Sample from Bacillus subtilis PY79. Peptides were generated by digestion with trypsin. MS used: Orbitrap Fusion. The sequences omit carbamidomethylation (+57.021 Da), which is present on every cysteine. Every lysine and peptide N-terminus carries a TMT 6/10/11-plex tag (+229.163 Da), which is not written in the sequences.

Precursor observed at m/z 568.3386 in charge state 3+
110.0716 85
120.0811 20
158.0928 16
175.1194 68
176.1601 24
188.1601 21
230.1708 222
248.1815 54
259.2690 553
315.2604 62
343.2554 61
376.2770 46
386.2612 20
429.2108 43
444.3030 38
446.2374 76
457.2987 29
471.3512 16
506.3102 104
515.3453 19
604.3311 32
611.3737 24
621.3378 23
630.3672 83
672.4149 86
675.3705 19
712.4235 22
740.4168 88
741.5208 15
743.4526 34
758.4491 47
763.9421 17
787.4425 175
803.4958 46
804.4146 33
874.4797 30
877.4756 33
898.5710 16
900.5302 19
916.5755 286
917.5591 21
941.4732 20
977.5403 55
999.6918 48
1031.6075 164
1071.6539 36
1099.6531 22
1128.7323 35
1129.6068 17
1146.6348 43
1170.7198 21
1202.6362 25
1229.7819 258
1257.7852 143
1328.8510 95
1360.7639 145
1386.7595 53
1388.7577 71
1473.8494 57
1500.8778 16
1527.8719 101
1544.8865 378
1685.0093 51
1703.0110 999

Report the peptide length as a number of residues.
11 residues.

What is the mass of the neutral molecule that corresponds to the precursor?
Mass (neutral) 1701.994 Da, computed as (m/z − 1.00728) × 3.

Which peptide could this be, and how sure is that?
ITLDDIKPSSR
Posterior probability: 0.90
Not ruled out: none found

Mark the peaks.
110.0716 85 ?
120.0811 20 ?
158.0928 16 y1-NH3
175.1194 68 y1
176.1601 24 ?
188.1601 21 ?
230.1708 222 intact tag
248.1815 54 ?
259.2690 553 ?
315.2604 62 a1
343.2554 61 b1
376.2770 46 ?
386.2612 20 ?
429.2108 43 y4-NH3
444.3030 38 b2
446.2374 76 y4
457.2987 29 ?
471.3512 16 ?
506.3102 104 ?
515.3453 19 ?
604.3311 32 ?
611.3737 24 ?
621.3378 23 ?
630.3672 83 y9++
672.4149 86 b4
675.3705 19 ?
712.4235 22 ?
740.4168 88 ?
741.5208 15 ?
743.4526 34 ?
758.4491 47 ?
763.9421 17 ?
787.4425 175 b5
803.4958 46 y5
804.4146 33 ?
874.4797 30 ?
877.4756 33 ?
898.5710 16 y6-H2O
900.5302 19 b6
916.5755 286 y6
917.5591 21 ?
941.4732 20 ?
977.5403 55 ?
999.6918 48 ?
1031.6075 164 y7
1071.6539 36 ?
1099.6531 22 ?
1128.7323 35 ?
1129.6068 17 y8-NH3
1146.6348 43 y8
1170.7198 21 ?
1202.6362 25 ?
1229.7819 258 ?
1257.7852 143 b7
1328.8510 95 ?
1360.7639 145 y10
1386.7595 53 ?
1388.7577 71 ?
1473.8494 57 ?
1500.8778 16 ?
1527.8719 101 ?
1544.8865 378 ?
1685.0093 51 ?
1703.0110 999 p

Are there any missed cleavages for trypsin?
No missed cleavages.

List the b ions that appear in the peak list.
b1, b2, b4, b5, b6 and b7.

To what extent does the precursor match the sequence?
The mass error is -5.3 ppm, as the calculated m/z is 568.3416.